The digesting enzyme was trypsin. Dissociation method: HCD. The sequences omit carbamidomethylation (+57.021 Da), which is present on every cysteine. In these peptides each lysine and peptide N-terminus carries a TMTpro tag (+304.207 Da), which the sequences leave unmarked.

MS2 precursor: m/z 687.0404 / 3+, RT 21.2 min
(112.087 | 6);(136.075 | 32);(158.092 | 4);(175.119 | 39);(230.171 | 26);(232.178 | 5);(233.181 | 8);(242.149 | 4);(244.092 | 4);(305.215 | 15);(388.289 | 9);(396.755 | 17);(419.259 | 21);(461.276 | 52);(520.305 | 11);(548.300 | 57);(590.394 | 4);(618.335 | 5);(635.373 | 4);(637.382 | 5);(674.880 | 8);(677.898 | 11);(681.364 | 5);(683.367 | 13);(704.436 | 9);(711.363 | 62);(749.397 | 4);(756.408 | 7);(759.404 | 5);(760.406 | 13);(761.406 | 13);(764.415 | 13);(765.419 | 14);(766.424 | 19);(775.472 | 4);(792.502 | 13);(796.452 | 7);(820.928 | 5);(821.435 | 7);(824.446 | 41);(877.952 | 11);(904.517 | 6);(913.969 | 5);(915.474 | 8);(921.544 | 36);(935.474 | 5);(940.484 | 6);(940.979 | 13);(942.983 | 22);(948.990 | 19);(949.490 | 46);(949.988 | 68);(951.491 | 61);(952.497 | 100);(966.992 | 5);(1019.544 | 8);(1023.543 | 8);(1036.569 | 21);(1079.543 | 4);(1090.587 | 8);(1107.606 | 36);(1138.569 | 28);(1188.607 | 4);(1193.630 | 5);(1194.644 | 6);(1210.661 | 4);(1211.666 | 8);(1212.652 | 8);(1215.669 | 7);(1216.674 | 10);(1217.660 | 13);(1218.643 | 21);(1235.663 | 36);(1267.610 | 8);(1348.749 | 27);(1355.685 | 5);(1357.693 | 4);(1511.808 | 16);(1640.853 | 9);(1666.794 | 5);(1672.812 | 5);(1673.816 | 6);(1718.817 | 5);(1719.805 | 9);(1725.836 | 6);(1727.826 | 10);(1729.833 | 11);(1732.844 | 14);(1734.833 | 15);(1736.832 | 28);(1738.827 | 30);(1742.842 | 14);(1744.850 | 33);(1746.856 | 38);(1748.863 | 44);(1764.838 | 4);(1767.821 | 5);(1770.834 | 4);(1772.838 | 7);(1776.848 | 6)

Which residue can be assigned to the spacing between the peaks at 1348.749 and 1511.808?
Here the gap is 163.059, a match for tyrosine (Y) with its residue mass of 163.063.

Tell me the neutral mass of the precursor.
2058.099 Da = 3 × (m/z − 1.00728).

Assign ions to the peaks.
y1 175.119; y4 792.502; y4^2 396.755; y5 921.544; y5^2 461.276; y6 1036.569; y7 1107.606; y8 1235.663; y8^2 618.335; y9 1348.749; y9^2 674.880; y10 1511.808; y10^2 756.408; y11 1640.853; y11^2 820.928; b1 419.259; b2 548.300; b3 711.363; b4 824.446; b5 952.497; b6 1023.543; b7 1138.569; b8 1267.610; y1-NH3 158.092; y2-NH3 590.394; y3-NH3 704.436; y4-NH3 775.472; y5-NH3 904.517; y6-NH3 1019.544; y7-NH3 1090.587; y8-H2O 1217.660; y8-NH3 1218.643; b5-NH3 935.474; a2 520.305; a3 683.367; a4 796.452; parent-NH3^3 681.364; LQ internal 242.149; R-NH3 immonium 112.087; Y immonium 136.075; whole tag 305.215; y11^2 iso1 821.435

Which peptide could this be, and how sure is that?
1. NEYLQADEANKR (99%)

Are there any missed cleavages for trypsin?
Missed sites: 1, after K11.